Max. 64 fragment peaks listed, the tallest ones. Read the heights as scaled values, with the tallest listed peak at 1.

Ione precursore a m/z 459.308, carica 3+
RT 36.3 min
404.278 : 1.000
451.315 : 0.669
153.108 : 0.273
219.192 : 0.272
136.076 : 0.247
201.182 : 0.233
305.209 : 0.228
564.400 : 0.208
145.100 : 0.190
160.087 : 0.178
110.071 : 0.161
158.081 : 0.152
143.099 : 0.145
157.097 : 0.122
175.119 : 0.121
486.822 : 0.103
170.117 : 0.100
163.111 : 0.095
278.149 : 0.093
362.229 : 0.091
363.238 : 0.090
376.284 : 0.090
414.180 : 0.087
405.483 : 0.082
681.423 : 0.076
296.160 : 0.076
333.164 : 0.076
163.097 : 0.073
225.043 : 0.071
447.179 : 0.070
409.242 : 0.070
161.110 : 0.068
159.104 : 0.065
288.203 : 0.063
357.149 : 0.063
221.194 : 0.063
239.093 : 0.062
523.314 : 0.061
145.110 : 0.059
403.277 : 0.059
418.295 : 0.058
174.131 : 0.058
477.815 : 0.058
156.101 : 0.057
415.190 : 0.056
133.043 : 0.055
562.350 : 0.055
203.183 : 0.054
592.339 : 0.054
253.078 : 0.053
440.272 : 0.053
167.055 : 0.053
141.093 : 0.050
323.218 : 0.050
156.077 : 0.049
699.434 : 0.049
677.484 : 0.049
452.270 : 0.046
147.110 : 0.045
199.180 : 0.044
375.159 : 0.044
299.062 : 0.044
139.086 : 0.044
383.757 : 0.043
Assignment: (+304.21)-VPPTLIK(+304.21)
Certainty: 90%
Modifications: an iTRAQ 8-plex tag on the N-terminus and an iTRAQ 8-plex tag on K7 | Calculated mass: 1374.9060 Da | Matched intensity: 38% | Bonds covered: 4 of 6 | Residues whose order the peaks leave open: P2-T4
Assignments: {"278.149": "internal-PPT-H2O", "296.160": "internal-PPT", "305.209": "cleaved tag", "376.284": "a1+", "404.278": "b1+", "409.242": "internal-PPTL", "451.315": "y1+", "477.815": "y6-H2O++", "486.822": "y6++", "564.400": "y2+", "677.484": "y3+", "681.423": "b4-H2O+", "699.434": "b4+"}

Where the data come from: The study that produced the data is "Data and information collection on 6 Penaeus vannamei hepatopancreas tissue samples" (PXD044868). Sample species: Penaeus vannamei. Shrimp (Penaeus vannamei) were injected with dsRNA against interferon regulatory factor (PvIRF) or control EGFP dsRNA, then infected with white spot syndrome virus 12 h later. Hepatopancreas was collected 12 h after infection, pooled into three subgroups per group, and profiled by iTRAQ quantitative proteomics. The protease here was trypsin. Data were collected on Q Exactive HF.